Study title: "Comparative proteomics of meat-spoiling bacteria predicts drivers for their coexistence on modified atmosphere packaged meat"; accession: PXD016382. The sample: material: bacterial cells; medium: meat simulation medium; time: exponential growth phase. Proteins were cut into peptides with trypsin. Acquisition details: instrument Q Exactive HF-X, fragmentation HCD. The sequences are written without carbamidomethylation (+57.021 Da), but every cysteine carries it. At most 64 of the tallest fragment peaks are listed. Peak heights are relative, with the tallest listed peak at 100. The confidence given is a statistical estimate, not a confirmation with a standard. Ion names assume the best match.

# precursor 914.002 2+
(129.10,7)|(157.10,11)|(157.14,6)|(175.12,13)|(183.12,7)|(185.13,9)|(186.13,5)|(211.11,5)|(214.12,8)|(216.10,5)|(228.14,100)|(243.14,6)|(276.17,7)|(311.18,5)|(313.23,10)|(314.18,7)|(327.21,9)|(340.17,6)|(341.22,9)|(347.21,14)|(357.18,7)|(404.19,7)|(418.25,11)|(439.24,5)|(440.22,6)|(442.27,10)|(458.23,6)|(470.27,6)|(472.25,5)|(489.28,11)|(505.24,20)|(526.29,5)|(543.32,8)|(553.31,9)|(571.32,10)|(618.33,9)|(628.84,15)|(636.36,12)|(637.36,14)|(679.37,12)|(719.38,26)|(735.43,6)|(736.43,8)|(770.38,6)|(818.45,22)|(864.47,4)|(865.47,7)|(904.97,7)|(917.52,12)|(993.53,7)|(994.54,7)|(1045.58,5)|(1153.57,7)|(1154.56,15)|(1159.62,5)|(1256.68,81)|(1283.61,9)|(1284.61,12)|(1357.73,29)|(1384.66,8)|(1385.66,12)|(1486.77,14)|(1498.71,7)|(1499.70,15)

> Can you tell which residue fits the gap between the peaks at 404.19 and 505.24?
It works out to 101.05, which fits threonine (T) (residue mass 101.05).

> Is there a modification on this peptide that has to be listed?
No, there is none to report.

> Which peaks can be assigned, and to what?
175.12	y1 +R
404.19	y3 +ND
505.24	y4 +T
618.33	y5 +L
719.38	y6 +T
818.45	y7 +V
917.52	y8 +V
1045.58	y9 +Q
1159.62	y10 +N
1256.68	y11 +P
628.84	y11^2
1357.73	y12 +T
679.37	y12^2
1486.77	y13 +E
157.10	b2 +GV
228.14	b3 +A
341.22	b4 +L
470.27	b5 +E
571.32	b6 +T
553.31	b6-H2O
129.10	a2
313.23	a4
442.27	a5
543.32	a6
157.14	internal-AL-CO
185.13	internal-AL
216.10	internal-TN
243.14	internal-LE
314.18	internal-ALE
327.21	internal-QVV
340.17	internal-PNQ
439.24	internal-PNQV

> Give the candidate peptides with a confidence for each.
GVALETPNQVVTLTNDR (firm, 99%)

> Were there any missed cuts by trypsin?
No, none.

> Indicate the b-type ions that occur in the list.
b2, b3, b4, b5 and b6.